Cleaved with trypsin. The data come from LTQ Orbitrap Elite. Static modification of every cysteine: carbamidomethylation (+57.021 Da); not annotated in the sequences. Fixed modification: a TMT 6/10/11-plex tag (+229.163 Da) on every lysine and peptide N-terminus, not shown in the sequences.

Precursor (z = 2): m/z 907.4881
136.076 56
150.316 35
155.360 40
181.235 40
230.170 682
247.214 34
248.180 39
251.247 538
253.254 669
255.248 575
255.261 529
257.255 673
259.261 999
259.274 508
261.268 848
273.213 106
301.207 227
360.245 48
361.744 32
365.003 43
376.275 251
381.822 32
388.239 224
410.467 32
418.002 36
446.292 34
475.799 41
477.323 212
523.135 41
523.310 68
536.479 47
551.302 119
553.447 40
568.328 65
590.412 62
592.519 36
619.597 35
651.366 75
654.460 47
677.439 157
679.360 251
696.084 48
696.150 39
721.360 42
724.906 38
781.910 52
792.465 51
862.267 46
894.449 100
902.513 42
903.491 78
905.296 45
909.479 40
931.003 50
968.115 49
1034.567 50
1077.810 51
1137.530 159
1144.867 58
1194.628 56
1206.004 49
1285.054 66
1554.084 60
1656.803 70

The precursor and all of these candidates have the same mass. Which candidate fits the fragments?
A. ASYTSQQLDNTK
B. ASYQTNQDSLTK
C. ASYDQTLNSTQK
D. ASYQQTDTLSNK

Candidate B.

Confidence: confident
Fragment annotation:
- whole tag, 230.170
- b4, 679.360
- y1, 376.275
- b1, 301.207
- b2, 388.239
- y2, 477.323
- b8, 1137.530
- y4, 677.439
- b3, 551.302
- a1, 273.213
- b6, 894.449
- y6-NH3, 903.491
- a4, 651.366
- a3, 523.310
- y3, 590.412
- Imm-Y, 136.076
- y5, 792.465
- y7, 1034.567
- a2, 360.245
- y6-H2O, 902.513